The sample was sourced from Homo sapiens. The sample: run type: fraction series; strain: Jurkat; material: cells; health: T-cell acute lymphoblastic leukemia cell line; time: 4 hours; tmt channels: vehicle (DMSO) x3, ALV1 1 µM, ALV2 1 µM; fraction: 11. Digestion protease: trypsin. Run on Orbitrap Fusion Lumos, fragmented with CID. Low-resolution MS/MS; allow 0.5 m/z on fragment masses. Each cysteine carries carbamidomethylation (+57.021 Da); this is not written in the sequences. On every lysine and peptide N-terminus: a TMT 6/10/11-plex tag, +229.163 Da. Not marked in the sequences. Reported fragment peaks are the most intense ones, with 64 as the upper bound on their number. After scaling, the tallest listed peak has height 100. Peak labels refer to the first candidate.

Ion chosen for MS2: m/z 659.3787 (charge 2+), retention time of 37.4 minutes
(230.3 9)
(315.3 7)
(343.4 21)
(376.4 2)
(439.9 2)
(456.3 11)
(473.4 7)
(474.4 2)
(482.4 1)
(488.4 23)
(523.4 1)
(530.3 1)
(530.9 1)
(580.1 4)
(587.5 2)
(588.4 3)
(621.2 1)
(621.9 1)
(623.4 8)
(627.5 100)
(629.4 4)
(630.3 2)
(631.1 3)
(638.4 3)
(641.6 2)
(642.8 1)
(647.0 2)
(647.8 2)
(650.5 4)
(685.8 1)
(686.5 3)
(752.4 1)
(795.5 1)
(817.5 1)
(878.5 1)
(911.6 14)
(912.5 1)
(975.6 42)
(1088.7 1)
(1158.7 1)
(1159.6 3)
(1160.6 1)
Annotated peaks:
y1 +K 376.4
y6 975.6
y6^2 488.4
b1 +I 343.4
a1 315.3
a4 638.4
parent-H2O^2 650.5
Peptide call: IPPEEM[+15.9949]K
How sure: strong, 85%
Modifications: oxidation on M6 | Calculated mass: 1316.7416 Da | Mass error: +1.0 ppm | Matched intensity: 34% | Backbone bonds with an ion: 2 of 6